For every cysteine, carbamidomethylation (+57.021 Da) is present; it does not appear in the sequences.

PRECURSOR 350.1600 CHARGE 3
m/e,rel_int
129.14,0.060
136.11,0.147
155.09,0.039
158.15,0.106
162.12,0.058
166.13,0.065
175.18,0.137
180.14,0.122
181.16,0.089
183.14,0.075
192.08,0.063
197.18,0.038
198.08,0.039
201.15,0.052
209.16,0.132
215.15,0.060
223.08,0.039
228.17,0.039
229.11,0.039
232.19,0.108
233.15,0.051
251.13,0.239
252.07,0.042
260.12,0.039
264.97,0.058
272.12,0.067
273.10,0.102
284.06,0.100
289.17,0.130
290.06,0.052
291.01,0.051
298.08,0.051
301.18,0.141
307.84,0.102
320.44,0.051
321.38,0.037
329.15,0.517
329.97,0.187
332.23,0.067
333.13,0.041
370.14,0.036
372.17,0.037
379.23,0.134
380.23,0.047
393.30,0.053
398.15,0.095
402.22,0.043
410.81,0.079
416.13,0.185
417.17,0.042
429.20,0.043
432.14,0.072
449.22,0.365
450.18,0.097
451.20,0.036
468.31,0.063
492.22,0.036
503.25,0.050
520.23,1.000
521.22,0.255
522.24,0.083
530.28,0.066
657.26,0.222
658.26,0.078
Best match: LDYHACGGR
Confidence: very strong, 99%
Next best: none in contention
Bonds covered: 8 of 8; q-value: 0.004; Precursor neutral mass: 1047.458 Da; Peptide ends: one end was not made by the enzyme; Order not shown by the fragments: none
What each peak is: 136.11 -> Imm-Y; 158.15 -> y1-NH3+; 175.18 -> y1+; 201.15 -> a2+; 215.15 -> y2-NH3+; 232.19 -> y2+; 272.12 -> y3-NH3+; 289.17 -> y3+; 329.15 -> y6++; 410.81 -> y7++; 449.22 -> y4+; 450.18 -> y4+ 13C; 468.31 -> y8++; 520.23 -> y5+; 521.22 -> y5+ 13C; 657.26 -> y6+; 658.26 -> y6+ 13C

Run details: The analysed material came from Sus scrofa domesticus. Cleavage enzyme: trypsin. The method of fragmentation was HCD. MS2 resolution: low (0.5 m/z tolerance).